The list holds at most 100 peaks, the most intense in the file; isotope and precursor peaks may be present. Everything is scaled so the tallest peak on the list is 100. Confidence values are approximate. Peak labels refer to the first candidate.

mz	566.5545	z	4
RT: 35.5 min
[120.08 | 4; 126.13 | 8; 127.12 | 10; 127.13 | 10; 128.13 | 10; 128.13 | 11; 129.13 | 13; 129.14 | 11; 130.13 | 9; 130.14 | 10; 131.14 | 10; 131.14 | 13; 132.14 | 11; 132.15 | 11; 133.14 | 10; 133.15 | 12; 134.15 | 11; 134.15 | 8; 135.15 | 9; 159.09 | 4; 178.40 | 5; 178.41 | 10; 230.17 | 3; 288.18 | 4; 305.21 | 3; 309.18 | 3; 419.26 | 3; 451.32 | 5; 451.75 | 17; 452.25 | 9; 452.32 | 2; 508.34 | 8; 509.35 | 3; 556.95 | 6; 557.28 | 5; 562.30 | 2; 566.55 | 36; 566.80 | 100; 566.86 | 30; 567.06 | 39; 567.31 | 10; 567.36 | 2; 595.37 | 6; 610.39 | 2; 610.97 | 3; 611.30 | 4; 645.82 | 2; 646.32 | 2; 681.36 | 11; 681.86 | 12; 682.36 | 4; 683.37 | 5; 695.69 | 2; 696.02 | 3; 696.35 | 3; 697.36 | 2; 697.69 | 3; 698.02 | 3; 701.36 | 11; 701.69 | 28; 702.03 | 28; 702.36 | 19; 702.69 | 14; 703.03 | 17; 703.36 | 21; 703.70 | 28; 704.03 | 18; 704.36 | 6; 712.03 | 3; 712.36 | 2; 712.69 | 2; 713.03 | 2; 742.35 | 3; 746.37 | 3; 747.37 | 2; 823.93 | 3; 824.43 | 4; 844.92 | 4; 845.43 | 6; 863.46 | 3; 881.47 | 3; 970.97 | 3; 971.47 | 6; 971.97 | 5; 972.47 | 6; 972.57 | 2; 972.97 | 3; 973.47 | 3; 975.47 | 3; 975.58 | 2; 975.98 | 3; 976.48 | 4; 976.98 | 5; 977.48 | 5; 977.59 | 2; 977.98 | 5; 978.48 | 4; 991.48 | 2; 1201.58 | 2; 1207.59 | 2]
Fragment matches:
126.13	reporter
127.12	reporter
127.13	reporter
128.13	reporter
128.13	reporter
129.13	reporter
129.14	reporter
130.13	reporter
130.14	reporter
131.14	reporter
131.14	reporter
132.14	reporter
132.15	reporter
133.14	reporter
133.15	reporter
134.15	reporter
134.15	reporter
135.15	reporter
159.09	imm W
288.18	b(2) 2+
305.21	intact tag
419.26	b(1)
451.32	y(1)
451.75	y(6) 2+
452.25	y(6) 2+ isotope
452.32	y(1) isotope
508.34	y(2)
509.35	y(2) isotope
562.30	p-NH3 4+
566.55	p 4+
595.37	y(3)
645.82	y(9) 2+
646.32	y(9) 2+ isotope
681.36	b(9) 2+
681.86	b(9) 2+ isotope
682.36	b(9) 2+ 2nd isotope
701.36	b(10)-NH3 2+
844.92	y(13) 2+
845.43	y(13) 2+ isotope
Best match: [+304.2071]-NRPTSISWDGLDSGK[+304.2071] with a sodium ion in place of a proton (+21.982 Da) (unlocalised)
Chance of being right: 90%
Also possible: none found
From protein: Phosphatidylethanolamine-binding protein 1 (PEBP1, P30086)
Position in protein: 48-62

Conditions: Organism(s): Homo sapiens. The sample: strain: HCT116; material: cell lysate; extract: soluble fraction after 48-58 °C heat gradient; multiplexed treatments: water control, O-acetyl-ADP-ribose, ADP-ribose, nicotinamide, NAD, AMP (1 mM each). Digestion enzyme: trypsin. Note that the data were acquired on Orbitrap Fusion Lumos with HCD fragmentation.